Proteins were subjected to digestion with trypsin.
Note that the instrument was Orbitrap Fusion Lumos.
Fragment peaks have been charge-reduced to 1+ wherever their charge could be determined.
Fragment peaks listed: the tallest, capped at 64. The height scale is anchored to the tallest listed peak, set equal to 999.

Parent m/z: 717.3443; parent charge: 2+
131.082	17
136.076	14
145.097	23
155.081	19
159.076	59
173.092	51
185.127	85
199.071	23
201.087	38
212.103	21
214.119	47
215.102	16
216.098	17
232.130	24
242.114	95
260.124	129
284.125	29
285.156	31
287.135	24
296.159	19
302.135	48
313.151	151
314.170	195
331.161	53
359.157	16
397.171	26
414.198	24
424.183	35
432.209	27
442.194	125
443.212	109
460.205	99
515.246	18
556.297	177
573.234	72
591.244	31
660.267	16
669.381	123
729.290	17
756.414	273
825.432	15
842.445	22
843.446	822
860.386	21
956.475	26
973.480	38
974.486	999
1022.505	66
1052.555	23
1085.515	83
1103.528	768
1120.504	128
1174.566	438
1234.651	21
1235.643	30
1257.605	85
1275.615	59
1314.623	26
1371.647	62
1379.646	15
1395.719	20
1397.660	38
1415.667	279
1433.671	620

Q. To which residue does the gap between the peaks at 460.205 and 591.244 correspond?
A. For a gap of 131.039, the match is methionine (M), with residue mass 131.040.

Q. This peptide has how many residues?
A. 13 residues.

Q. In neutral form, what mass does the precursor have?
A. 1432.674 Da [(m/z − 1.00728) × 2].

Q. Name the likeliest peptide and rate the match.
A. TGTAEMSSILEER[Label:13C(6)15N(4)] (0.99)

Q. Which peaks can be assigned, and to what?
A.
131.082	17 a2
136.076	14 unknown
145.097	23 int. TA-CO
155.081	19 int. TA-H2O
159.076	59 b2
173.092	51 int. TA
185.127	85 y1
199.071	23 unknown
201.087	38 int. AE
212.103	21 unknown
214.119	47 unknown
215.102	16 unknown
216.098	17 unknown
232.130	24 a3
242.114	95 b3-H2O
260.124	129 b3
284.125	29 int. TAE-H2O
285.156	31 unknown
287.135	24 unknown
296.159	19 y2-H2O
302.135	48 int. TAE
313.151	151 b4-H2O
314.170	195 y2
331.161	53 b4
359.157	16 int. GTAE
397.171	26 unknown
414.198	24 unknown
424.183	35 unknown
432.209	27 a5
442.194	125 b5-H2O
443.212	109 y3
460.205	99 b5
515.246	18 unknown
556.297	177 y4
573.234	72 b6-H2O
591.244	31 b6
660.267	16 b7-H2O
669.381	123 y5
729.290	17 unknown
756.414	273 y6
825.432	15 y7-H2O
842.445	22 unknown
843.446	822 y7
860.386	21 b9-H2O
956.475	26 y8-H2O
973.480	38 unknown
974.486	999 y8
1022.505	66 unknown
1052.555	23 unknown
1085.515	83 y9-H2O
1103.528	768 y9
1120.504	128 unknown
1174.566	438 y10
1234.651	21 unknown
1235.643	30 unknown
1257.605	85 y11-H2O
1275.615	59 y11
1314.623	26 y12-H2O
1371.647	62 unknown
1379.646	15 unknown
1395.719	20 unknown
1397.660	38 unknown
1415.667	279 unknown
1433.671	620 unknown

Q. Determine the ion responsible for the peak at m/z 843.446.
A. That's y7 at m/z 843.446, in other words the last 7 residues (SSILEER), charge 1+.

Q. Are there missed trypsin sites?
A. No.